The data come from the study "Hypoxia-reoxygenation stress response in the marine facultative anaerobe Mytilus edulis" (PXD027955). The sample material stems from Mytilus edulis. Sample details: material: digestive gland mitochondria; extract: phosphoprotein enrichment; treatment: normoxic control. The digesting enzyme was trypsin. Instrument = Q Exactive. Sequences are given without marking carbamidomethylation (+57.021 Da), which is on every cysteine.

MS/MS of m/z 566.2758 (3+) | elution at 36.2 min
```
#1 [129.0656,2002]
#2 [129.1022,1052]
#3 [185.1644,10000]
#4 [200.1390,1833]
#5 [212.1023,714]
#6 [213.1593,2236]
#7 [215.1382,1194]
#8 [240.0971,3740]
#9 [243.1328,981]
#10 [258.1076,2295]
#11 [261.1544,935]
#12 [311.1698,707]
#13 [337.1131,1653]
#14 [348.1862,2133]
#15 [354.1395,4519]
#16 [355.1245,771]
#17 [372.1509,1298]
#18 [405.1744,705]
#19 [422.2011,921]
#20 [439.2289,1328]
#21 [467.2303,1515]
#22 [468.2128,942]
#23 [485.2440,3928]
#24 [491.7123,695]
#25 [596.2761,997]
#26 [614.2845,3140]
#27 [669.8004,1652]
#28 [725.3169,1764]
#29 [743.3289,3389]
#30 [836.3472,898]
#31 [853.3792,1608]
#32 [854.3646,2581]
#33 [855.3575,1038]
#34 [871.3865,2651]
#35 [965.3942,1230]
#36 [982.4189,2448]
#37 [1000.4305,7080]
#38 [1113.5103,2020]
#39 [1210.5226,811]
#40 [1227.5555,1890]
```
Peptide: VIEQNIEQEEHSNK (almost certain)
Calculated mass: 1695.8064 Da
Matched intensity: 83%
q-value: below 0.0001
From protein: STX1A (MEDL_1266, A0A8S3PPB4)
Position in protein: 97-110
Organism: Mytilus edulis
Observed mass: 1695.806 Da
Order not fixed by the main ion series: V1-I2, E3-Q4, N13-K14
Matched peaks: y2 261.1544, y3 348.1862, y4 485.2440, y5 614.2845, y6 743.3289, y7 871.3865, y8 1000.4305, y9 1113.5103, y10 1227.5555, b2 213.1593, y1-H2O 129.1022, y4-H2O 467.2303, y4-NH3 468.2128, y5-H2O 596.2761, y6-H2O 725.3169, y7-H2O 853.3792, y7-NH3 854.3646, y8-H2O 982.4189, y8-H2O 2+ 491.7123, y10-NH3 1210.5226, y11-NH3 2+ 669.8004, a2 185.1644, int(IE-CO) 215.1382, int(EQ-H2O) 240.0971, int(IE) 243.1328, int(EQ) 258.1076, int(EHS) 354.1395, int(EQN) 372.1509